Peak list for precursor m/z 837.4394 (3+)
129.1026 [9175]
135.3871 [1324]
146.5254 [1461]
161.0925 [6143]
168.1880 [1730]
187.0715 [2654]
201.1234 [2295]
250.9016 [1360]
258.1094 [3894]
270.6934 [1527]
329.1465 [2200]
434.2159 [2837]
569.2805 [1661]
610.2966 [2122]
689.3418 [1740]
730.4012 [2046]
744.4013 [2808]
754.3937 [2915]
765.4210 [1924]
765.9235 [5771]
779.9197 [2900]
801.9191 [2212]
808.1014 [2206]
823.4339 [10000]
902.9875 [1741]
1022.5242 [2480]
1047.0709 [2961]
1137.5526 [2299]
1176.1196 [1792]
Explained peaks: y2 +AA 161.0925, y8 689.3418, b2 +DA 187.0715, b6 610.2966, b10 1022.5242, b11 +D 1137.5526, b11 2+ 569.2805, b14 2+ +KEL 754.3937, b20 2+ 1047.0709, y4-H2O 329.1465, b4-H2O 434.2159, b17-NH3 2+ 902.9875, internal-AGE 258.1094
Call: DAKHSAIDALDKELSKVSLAAGEAA
Assignment confidence: 90%
Alternatives: none close
Modified residues: none | Formula: C107H180N30O39 | Calculated mass: 2509.3024 Da | Intensity explained: 41% | Bond coverage: 8 of 24 | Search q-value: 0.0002 | From protein: Perilipin-4-like isoform X1 (LOC113502218, A0A7E5WFK9) | Protein's organism: Trichoplusia ni | Measured neutral mass: 2509.296 Da

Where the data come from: Sampled organism(s): Trichoplusia ni. Conditions of this sample: strain: High Five cells; material: purified recombinant human UBR4/KCMF1/CALM1 complex with copurified insect proteins; extract: HisTrap affinity and size-exclusion purification. Digestion: Asp-N. For these measurements the instrument was Orbitrap Exploris 480 and fragmentation was done by HCD.